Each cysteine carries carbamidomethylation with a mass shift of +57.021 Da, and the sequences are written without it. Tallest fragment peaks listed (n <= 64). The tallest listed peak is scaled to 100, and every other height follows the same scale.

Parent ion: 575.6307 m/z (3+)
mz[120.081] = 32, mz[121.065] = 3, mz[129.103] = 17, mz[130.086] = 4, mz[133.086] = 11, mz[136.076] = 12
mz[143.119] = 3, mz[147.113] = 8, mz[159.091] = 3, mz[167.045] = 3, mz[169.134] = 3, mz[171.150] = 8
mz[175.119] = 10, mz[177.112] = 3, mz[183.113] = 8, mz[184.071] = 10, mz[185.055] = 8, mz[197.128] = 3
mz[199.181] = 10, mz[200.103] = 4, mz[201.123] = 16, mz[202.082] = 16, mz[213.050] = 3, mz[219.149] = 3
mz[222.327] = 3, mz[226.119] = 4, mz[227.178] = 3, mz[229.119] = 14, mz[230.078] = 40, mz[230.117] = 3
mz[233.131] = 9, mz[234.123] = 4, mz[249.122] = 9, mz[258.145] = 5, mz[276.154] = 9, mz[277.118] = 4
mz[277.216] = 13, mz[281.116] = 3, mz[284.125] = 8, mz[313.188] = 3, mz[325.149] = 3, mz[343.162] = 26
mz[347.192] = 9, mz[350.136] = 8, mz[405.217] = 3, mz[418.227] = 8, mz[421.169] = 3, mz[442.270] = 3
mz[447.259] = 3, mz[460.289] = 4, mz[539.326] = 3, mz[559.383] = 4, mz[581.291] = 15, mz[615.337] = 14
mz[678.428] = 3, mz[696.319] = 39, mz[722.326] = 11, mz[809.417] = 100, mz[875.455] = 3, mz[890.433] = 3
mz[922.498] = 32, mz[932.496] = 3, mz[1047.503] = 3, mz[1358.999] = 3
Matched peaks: 120.081 [imm. F], 343.162 [b(3)], 201.123 [a(2)], 229.119 [b(2)], 175.119 [y(1)], 460.289 [y(4)], 405.217 [y(7)++], 313.188 [int AQL], 325.149 [b(3)-H2O]
Sequence: LDNFNAQLPHDVVSR
Confidence in the match: strong
Formula: C75H117N23O24
Theoretical neutral mass: 1723.8642 Da
Error: +3.5 ppm
Cleavages seen: 5 of 14
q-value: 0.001
Neutral mass: 1723.870 Da

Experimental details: The sample originates from Verticillium dahliae JR2. The study characterises the four velvet proteins of the plant-pathogenic fungus Verticillium dahliae (Vel1, Vel2, Vel3, Vos1) in development, secondary metabolism and tomato infection. For the proteomics part, GFP-tagged velvet proteins were affinity-purified from vegetative mycelium with GFP-Trap beads and compared with free GFP and wild-type controls to find interaction partners. Sample details: strain: JR2; material: mycelium; medium: potato dextrose medium; time: 72 h growth; extract: GFP-Trap affinity pull-down. Protein cleavage by trypsin. What were the spectra measured on? Q Exactive HF. Charge deconvolution was applied to those fragments whose charge was readable.